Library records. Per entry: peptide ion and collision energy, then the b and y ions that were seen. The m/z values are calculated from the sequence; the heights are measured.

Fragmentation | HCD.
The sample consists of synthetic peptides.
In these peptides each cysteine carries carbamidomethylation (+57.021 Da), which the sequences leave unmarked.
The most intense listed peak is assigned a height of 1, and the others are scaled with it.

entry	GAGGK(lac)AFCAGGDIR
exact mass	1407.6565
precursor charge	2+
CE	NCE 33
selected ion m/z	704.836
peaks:
129.066|0.069 "b2"
175.119|0.211 "y1"
186.087|0.056 "b3"
243.109|0.072 "b4"
288.203|1.000 "y2"
331.169|0.049 "b7++"
403.230|0.023 "y3"
443.225|0.165 "b5"
460.251|0.027 "y4"
514.262|0.109 "b6"
517.273|0.244 "y5"
588.310|0.340 "y6"
612.296|0.028 "y11++"
821.361|0.010 "b8"
1006.441|0.024 "b11"
1223.584|0.110 "y11"
1280.605|0.053 "y12"

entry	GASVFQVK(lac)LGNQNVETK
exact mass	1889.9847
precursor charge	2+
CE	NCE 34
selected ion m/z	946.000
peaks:
129.066|0.104 "b2"
147.113|0.176 "y1"
216.098|0.347 "b3"
248.160|0.279 "y2"
315.166|0.203 "b4"
377.203|0.227 "y3"
445.222|0.051 "y8++"
462.235|0.106 "b5"
476.271|0.135 "y4"
590.314|0.367 "y5"
689.362|0.046 "b7"
718.373|0.106 "y6"
832.416|0.202 "y7"
889.437|1.000 "y8"
1002.521|0.713 "y9"
1202.638|0.843 "y10"
1301.685|0.453 "b12"
1301.706|0.453 "y11"
1429.765|0.118 "y12"
1576.833|0.178 "y13"

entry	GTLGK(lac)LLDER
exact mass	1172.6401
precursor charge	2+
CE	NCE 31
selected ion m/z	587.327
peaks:
159.076|0.647 "b2"
175.119|0.620 "y1"
272.160|0.295 "b3"
304.162|1.000 "y2"
329.182|0.179 "b4"
419.188|0.312 "y3"
435.750|0.088 "b8++"
451.751|0.034 "y7++"
500.271|0.025 "b9++"
508.293|0.024 "y8++"
529.298|0.056 "b5"
532.273|0.443 "y4"
642.382|0.040 "b6"
645.357|0.529 "y5"
755.466|0.025 "b7"
845.473|0.158 "y6"
902.494|0.337 "y7"
1015.578|0.048 "y8"